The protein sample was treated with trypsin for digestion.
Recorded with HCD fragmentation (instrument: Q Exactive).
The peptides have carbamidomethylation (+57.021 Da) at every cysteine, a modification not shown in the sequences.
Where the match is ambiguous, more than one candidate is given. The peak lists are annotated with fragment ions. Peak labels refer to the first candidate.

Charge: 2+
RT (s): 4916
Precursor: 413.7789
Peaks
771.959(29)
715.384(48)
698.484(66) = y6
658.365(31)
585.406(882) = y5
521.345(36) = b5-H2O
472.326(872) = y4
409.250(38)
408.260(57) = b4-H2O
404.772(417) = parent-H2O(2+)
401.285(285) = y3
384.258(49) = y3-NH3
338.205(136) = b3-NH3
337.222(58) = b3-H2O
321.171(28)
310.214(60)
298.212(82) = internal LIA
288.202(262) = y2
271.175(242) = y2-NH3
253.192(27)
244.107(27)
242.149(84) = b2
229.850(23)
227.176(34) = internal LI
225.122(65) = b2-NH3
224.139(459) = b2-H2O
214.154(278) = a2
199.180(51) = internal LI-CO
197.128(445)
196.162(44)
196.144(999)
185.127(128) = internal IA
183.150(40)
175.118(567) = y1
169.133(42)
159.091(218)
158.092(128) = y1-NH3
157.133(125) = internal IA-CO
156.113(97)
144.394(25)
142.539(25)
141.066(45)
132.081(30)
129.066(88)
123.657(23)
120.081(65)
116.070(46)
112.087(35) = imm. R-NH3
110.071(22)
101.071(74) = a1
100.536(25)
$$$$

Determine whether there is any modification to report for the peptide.
No, nothing to report.

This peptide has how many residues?
Peptide length = 7 residues.

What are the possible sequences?
QLIAILR
ID confidence: 0.99

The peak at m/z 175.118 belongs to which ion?
m/z 175.118 is due to y1, that is, the last residue (R), charge 1+.